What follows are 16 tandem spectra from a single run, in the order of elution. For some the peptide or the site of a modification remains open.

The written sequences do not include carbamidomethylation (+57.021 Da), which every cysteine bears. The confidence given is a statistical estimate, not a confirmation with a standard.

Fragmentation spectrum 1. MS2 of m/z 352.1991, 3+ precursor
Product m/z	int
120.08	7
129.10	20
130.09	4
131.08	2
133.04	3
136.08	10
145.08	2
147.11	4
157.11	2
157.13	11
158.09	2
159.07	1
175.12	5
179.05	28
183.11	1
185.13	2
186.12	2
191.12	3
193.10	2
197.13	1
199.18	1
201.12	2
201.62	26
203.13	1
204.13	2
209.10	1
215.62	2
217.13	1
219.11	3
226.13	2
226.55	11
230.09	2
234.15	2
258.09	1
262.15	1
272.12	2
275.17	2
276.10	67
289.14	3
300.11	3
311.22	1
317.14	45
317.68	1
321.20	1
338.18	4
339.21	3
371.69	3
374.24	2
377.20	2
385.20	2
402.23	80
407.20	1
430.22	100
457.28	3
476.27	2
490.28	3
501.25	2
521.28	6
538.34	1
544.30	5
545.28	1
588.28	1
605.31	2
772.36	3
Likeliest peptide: KLAHDIAMR
Reliability: 90%
Measured neutral mass: 1053.575 Da
Identified fragments: 175.12 (y1+); 371.69 (y6++); 490.28 (y4+); 605.31 (y5+); 157.11 (y1-H2O+); 377.20 (y3+); 158.09 (y1-NH3+); 407.20 (y7++); 588.28 (y5-NH3+); 217.13 (b4-NH3++)

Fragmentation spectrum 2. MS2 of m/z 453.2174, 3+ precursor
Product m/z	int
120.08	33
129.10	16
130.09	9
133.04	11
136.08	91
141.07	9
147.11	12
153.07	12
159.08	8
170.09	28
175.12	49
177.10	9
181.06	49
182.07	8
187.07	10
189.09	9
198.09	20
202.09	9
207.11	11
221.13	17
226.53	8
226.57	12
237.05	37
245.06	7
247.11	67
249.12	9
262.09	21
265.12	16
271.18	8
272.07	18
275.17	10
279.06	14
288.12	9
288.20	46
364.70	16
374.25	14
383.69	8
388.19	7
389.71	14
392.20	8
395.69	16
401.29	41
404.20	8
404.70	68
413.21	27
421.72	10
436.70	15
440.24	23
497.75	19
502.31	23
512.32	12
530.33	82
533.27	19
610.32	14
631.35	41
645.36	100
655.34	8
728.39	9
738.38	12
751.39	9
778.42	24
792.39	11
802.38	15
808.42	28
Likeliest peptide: EYADTFEQARK
Reliability: 99%
Measured neutral mass: 1356.630 Da
Identified fragments: 136.08 (immonium Y); 631.35 (y5+); 120.08 (immonium F); 778.42 (y6+); 440.24 (y7++); 502.31 (y4+); 497.75 (y8++); 533.27 (y9++); 129.10 (y1-H2O+); 265.12 (a2+); 389.71 (y6++); 374.25 (y3+); 147.11 (y1+); 130.09 (y1-NH3+)

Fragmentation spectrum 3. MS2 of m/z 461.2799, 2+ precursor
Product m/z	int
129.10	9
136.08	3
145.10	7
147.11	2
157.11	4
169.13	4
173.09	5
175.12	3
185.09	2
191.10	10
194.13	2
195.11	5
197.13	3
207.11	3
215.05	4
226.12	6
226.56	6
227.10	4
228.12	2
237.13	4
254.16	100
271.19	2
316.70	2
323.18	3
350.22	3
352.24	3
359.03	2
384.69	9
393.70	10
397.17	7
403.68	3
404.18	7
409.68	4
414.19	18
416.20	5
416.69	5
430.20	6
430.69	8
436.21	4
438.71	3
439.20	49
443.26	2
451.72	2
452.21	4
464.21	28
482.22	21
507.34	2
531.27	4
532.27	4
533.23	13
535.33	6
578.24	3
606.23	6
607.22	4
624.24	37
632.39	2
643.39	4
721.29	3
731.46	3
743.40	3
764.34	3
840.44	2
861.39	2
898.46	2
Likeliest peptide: GKLHVPVTA
Reliability: 25%
Measured neutral mass: 920.545 Da
Identified fragments: 191.10 (y2+); 535.33 (b5+); 173.09 (y2-H2O+); 731.46 (b7+); 316.70 (b6++); 507.34 (a5+); 632.39 (b6+)

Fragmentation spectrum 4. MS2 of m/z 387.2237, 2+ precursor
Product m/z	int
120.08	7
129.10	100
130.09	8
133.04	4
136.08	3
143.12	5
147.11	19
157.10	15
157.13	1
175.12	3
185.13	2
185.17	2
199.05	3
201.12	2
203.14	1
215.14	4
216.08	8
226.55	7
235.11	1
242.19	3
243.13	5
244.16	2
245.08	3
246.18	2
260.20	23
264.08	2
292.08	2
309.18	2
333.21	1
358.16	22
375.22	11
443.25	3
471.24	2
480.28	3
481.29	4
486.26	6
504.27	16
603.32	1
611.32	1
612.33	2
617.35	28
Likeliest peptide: GVIEDLK
Reliability: 99%
Measured neutral mass: 772.433 Da
Identified fragments: 129.10 (a2+); 617.35 (y5+); 260.20 (y2+); 358.16 (int(IED)); 147.11 (y1+); 504.27 (y4+); 157.10 (b2+); 375.22 (y3+); 130.09 (y1-NH3+); 486.26 (y4-H2O+); 243.13 (int(IE)); 215.14 (int(IE-CO)); 245.08 (int(ED)); 242.19 (a3+); 309.18 (y5++); 471.24 (int(IEDL))

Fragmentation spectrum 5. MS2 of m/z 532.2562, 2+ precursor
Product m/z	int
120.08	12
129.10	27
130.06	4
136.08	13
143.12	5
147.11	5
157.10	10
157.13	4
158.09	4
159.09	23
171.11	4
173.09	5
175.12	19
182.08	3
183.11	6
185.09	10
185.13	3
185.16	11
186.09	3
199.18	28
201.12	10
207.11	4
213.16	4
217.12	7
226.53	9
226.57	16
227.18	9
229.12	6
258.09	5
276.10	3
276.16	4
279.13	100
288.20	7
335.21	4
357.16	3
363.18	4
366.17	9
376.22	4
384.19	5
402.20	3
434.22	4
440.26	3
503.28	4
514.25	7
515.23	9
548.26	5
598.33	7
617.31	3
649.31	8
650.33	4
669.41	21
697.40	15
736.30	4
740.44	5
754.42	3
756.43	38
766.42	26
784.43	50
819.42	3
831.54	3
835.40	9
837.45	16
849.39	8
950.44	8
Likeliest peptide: LDWTNASKE
Reliability: 90%
Measured neutral mass: 1062.498 Da
Identified fragments: 159.09 (immonium W); 201.12 (a2+); 835.40 (y7+); 950.44 (y8+); 649.31 (y6+); 229.12 (b2+); 548.26 (y5+); 276.16 (y2+); 434.22 (y4+)

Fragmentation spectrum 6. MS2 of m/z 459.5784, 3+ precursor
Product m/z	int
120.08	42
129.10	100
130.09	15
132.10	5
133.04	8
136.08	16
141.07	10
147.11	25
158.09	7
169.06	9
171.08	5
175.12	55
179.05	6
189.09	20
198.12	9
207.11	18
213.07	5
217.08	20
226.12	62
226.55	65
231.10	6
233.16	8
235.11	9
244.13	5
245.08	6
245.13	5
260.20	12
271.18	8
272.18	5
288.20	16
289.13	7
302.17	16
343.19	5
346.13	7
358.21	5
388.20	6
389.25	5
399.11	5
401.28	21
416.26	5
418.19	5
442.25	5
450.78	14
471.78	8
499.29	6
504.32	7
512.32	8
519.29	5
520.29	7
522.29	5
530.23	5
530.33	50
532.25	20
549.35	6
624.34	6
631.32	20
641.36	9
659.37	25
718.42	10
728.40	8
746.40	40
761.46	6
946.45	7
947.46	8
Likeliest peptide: CKVSGVSEELLR
Reliability: 98%
Measured neutral mass: 1375.713 Da
Identified fragments: 226.12 (int(VSG-H2O)); 175.12 (y1+); 530.33 (y4+); 746.40 (y6+); 659.37 (y5+); 401.28 (y3+); 532.25 (b5+); 631.32 (b6+); 288.20 (y2+); 641.36 (y5-H2O+); 512.32 (y4-H2O+); 728.40 (y6-H2O+); 133.04 (a1+); 271.18 (y2-NH3+); 289.13 (b2+); 158.09 (y1-NH3+); 346.13 (int(SEE)); 388.20 (b3+); 244.13 (int(VSG))

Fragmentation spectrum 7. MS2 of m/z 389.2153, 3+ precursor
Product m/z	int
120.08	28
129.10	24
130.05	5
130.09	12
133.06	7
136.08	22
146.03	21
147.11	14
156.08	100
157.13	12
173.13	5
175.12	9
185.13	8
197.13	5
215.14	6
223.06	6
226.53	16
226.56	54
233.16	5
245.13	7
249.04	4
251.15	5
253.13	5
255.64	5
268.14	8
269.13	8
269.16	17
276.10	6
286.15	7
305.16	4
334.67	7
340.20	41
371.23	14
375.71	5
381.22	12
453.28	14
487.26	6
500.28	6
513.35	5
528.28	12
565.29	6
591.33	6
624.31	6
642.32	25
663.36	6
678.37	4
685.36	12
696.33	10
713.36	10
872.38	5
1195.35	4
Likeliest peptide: ERIENALALH
Reliability: 99%
Measured neutral mass: 1164.624 Da
Identified fragments: 156.08 (y1+); 340.20 (y3+); 642.32 (b5+); 269.16 (y2+); 453.28 (y4+); 157.13 (int(AL-CO)); 381.22 (b3-H2O+); 528.28 (b4+); 685.36 (a6+); 696.33 (b6-NH3+); 713.36 (b6+); 269.13 (b2-NH3+); 268.14 (b2-H2O+); 185.13 (int(AL)); 286.15 (b2+); 624.31 (b5-H2O+); 500.28 (a4+); 255.64 (b4-H2O++); 251.15 (y2-H2O+)

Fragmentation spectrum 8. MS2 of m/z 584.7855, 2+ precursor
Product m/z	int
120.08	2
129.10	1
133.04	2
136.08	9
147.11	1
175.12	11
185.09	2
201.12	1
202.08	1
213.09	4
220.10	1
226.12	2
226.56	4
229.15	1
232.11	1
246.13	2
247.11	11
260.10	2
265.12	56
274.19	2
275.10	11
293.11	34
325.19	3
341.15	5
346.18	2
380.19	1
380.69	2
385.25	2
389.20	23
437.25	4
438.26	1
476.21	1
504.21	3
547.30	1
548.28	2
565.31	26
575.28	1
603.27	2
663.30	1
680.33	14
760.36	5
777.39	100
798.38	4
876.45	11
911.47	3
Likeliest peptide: EYVPDQYVR
Reliability: 99%
Measured neutral mass: 1167.556 Da
Identified fragments: 777.39 (y6+); 265.12 (a2+); 293.11 (b2+); 565.31 (y4+); 389.20 (y6++); 680.33 (y5+); 876.45 (y7+); 275.10 (b2-H2O+); 175.12 (y1+); 136.08 (immonium Y); 341.15 (int(PDQ)); 760.36 (y6-NH3+); 437.25 (y3+); 213.09 (int(PD)); 504.21 (int(PDQY)); 548.28 (y4-NH3+); 185.09 (int(PD-CO)); 380.69 (y6-NH3++); 603.27 (int(PDQYV)); 274.19 (y2+); 663.30 (y5-NH3+); 547.30 (y4-H2O+); 380.19 (y6-H2O++)

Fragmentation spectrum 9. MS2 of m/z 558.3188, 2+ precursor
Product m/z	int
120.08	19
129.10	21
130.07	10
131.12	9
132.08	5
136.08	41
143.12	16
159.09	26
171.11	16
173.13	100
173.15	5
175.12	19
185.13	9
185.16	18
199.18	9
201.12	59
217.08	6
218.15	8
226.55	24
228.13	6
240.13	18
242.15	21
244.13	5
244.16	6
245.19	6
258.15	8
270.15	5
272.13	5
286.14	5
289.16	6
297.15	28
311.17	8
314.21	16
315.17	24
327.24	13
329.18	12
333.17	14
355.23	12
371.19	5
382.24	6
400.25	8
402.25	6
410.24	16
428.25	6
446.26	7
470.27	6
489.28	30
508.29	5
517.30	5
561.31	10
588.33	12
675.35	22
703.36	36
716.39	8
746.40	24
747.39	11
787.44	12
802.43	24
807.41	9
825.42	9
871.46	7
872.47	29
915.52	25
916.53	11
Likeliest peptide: SILVDAAIDAK
Reliability: 99%
Measured neutral mass: 1114.623 Da
Identified fragments: 173.13 (a2+); 201.12 (b2+); 703.36 (y7+); 915.52 (y9+); 315.17 (y3-H2O+); 802.43 (y8+); 129.10 (y1-H2O+); 314.21 (b3+); 333.17 (y3+); 588.33 (y6+); 218.15 (y2+); 446.26 (y4+); 428.25 (y4-H2O+); 286.14 (int(VDA)); 517.30 (y5+); 371.19 (int(DAAI))

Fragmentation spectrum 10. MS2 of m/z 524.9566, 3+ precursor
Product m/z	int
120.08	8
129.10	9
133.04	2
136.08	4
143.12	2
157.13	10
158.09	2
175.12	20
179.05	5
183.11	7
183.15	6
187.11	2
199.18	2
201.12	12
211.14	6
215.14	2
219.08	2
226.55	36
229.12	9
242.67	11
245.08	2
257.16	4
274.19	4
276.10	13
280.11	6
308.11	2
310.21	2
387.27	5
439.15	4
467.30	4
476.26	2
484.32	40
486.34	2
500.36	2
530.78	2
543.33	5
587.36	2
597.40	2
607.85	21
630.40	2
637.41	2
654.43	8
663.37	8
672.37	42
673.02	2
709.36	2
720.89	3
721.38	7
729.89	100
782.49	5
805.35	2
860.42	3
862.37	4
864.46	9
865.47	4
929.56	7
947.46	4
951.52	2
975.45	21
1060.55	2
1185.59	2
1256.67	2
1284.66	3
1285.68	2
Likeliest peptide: IDEERFQGLPIVR via the M+1 peak
Reliability: 99%
Measured neutral mass: 1571.848 Da (M+1 peak)
Identified fragments: 729.89 (y12++); 672.37 (y11++); 484.32 (y4+); 975.45 (b8+); 607.85 (y10++); 175.12 (y1+); 201.12 (a2+); 242.67 (y4++); 229.12 (b2+); 663.37 (y11-H2O++); 120.08 (immonium F); 654.43 (y6+); 929.56 (y8+); 721.38 (y12-NH3++); 211.14 (int(LP)); 183.15 (int(LP-CO)); 543.33 (y9++); 782.49 (y7+); 387.27 (y3+); 467.30 (y4-NH3+); 947.46 (a8+); 257.16 (y2-NH3+); 274.19 (y2+); 720.89 (y12-H2O++); 245.08 (int(DE)); 158.09 (y1-NH3+); 597.40 (y5+); 310.21 (int(PIV)); 1185.59 (b10+)

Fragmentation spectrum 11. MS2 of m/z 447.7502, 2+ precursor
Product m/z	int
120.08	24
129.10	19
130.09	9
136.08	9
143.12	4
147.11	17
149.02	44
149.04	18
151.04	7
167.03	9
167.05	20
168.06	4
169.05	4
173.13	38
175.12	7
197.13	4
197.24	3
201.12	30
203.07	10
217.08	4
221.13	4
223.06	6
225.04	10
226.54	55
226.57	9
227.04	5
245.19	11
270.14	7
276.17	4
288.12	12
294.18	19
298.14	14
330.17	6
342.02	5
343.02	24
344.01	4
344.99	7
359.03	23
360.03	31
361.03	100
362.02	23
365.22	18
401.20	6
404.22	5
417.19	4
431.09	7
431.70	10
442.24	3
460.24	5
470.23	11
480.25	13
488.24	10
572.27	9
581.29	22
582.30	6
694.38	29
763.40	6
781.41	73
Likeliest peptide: ISLTDAFK
Reliability: 99%
Measured neutral mass: 893.486 Da
Identified fragments: 781.41 (y7+); 173.13 (a2+); 201.12 (b2+); 694.38 (y6+); 120.08 (immonium F); 581.29 (y5+); 129.10 (y1-H2O+); 294.18 (y2+); 365.22 (y3+); 147.11 (y1+); 480.25 (y4+); 288.12 (int(TDA)); 130.09 (y1-NH3+); 401.20 (int(LTDA)); 330.17 (int(LTD)); 763.40 (y7-H2O+); 276.17 (y2-H2O+)

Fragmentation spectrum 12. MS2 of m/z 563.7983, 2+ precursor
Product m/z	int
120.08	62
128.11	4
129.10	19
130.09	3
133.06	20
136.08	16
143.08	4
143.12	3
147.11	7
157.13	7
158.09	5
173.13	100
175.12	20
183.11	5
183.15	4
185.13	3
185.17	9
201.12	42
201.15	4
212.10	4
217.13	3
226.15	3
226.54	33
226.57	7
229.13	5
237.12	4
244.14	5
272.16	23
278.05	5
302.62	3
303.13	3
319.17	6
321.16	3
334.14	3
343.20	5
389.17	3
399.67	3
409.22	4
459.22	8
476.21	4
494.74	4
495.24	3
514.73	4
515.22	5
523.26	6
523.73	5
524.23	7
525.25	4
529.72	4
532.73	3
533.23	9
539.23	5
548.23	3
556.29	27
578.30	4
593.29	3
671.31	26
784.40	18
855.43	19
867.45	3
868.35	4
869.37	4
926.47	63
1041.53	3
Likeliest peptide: SIAAIDFAYR
Reliability: 99%
Measured neutral mass: 1125.582 Da
Identified fragments: 173.13 (a2+); 926.47 (y8+); 120.08 (immonium F); 201.12 (b2+); 556.29 (y4+); 671.31 (y5+); 272.16 (b3+); 175.12 (y1+); 855.43 (y7+); 784.40 (y6+); 136.08 (immonium Y); 157.13 (int(IA-CO)); 343.20 (b4+); 158.09 (y1-NH3+); 183.11 (b2-H2O+); 143.08 (int(AA)); 409.22 (y3+); 185.13 (int(IA)); 334.14 (int(DFA))

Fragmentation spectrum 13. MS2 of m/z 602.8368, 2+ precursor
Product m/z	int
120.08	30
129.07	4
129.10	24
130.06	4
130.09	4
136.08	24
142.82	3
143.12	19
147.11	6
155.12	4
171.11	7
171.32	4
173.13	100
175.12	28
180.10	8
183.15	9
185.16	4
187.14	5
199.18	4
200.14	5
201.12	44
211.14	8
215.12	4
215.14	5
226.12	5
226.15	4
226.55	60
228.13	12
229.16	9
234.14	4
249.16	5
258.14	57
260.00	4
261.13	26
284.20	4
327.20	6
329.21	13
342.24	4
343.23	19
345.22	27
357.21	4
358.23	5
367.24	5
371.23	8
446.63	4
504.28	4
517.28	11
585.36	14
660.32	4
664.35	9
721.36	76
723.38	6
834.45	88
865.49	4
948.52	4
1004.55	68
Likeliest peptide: TVGIIGFGN[Deamidated]IGR
Reliability: 98%
Measured neutral mass: 1203.659 Da
Identified fragments: 173.13 (a2+); 834.45 (y8+); 721.36 (y7+); 1004.55 (y10+); 258.14 (b3+); 201.12 (b2+); 120.08 (immonium F); 175.12 (y1+); 345.22 (y3+); 343.23 (a4+); 143.12 (int(GI-CO)); 517.28 (y5+); 664.35 (y6+); 371.23 (b4+); 171.11 (int(GI)); 284.20 (int(GII)); 215.12 (y2-NH3+)

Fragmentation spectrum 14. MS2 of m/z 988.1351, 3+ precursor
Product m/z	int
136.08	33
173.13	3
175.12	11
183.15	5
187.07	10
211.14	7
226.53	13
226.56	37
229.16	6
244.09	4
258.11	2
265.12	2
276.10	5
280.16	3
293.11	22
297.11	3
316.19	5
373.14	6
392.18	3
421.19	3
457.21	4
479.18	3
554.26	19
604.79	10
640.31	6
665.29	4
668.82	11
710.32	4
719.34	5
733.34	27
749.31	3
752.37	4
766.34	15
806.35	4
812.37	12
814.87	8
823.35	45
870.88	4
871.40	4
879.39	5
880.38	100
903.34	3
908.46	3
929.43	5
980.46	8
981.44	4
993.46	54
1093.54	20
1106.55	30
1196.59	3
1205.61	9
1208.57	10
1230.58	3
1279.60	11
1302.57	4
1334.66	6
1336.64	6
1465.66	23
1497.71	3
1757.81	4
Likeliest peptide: DANGVAHFPAIDAGEYEVIIGGPDSYER
Reliability: 99%
Measured neutral mass: 2961.383 Da
Identified fragments: 880.38 (y8+); 993.46 (y9+); 823.35 (y7+); 136.08 (immonium Y); 1106.55 (y10+); 733.34 (b15++); 1465.66 (b15+); 293.11 (int(EY)); 1093.54 (b11+); 554.26 (y4+); 766.34 (y6+); 812.37 (b8+); 668.82 (b14++); 175.12 (y1+); 1279.60 (b13+); 604.79 (b12++); 1208.57 (b12+); 187.07 (b2+); 1205.61 (y11+); 814.87 (b16++); 980.46 (b10+); 1334.66 (y12+); 373.14 (int(DAGE)); 1336.64 (b14+); 640.31 (b13++); 879.39 (b17++); 244.09 (int(DAG)); 806.35 (b16-NH3++); 870.88 (b17-NH3++); 457.21 (b5+); 392.18 (int(YEV)); 1497.71 (y13+); 479.18 (int(GEYE)); 749.31 (y6-NH3+); 265.12 (int(EY-CO)); 258.11 (int(AGE))

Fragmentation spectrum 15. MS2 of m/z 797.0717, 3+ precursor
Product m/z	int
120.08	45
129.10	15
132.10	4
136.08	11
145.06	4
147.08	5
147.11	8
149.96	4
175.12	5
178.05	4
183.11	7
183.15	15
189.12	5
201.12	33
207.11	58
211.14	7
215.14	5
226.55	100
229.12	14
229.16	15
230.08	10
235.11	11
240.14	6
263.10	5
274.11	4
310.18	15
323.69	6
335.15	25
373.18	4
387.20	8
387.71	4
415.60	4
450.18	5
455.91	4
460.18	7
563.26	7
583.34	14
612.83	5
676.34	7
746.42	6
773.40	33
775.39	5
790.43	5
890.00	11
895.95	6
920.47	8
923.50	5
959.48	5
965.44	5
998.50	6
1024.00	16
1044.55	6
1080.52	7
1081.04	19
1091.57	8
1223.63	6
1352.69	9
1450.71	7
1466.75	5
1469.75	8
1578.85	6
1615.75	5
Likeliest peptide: EVIEENLRELGADFPIIDCR via the M+1 peak
Reliability: 99%
Measured neutral mass: 2388.193 Da (M+1 peak)
Identified fragments: 120.08 (immonium F); 773.40 (y6+); 201.12 (a2+); 335.15 (y2+); 1024.00 (y17++); 229.12 (b2+); 920.47 (y7+); 387.20 (y6++); 563.26 (y4+); 676.34 (y5+); 1080.52 (y18++); 1450.71 (b13-H2O+); 175.12 (y1+); 450.18 (y3+); 959.48 (y16++)

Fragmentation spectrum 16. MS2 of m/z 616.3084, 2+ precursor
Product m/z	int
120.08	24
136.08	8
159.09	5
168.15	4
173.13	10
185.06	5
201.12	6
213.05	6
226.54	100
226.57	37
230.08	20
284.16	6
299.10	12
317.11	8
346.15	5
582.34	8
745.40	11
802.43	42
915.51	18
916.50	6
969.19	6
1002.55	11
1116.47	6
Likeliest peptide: DNSLGYFLFR
Reliability: 99%
Measured neutral mass: 1230.602 Da
Identified fragments: 802.43 (y6+); 120.08 (immonium F); 230.08 (b2+); 915.51 (y7+); 299.10 (b3-H2O+); 1002.55 (y8+); 745.40 (y5+); 173.13 (int(SL-CO)); 136.08 (immonium Y); 317.11 (b3+); 582.34 (y4+); 213.05 (b2-NH3+); 201.12 (int(SL))

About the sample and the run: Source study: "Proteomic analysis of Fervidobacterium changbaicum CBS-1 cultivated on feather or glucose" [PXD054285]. In terms of species, the sample is from Fervidobacterium changbaicum. Conditions of this sample: strain: CBS-1; genome: CP026721. Digestion protease: trypsin. Acquisition was done on Orbitrap Exploris 480.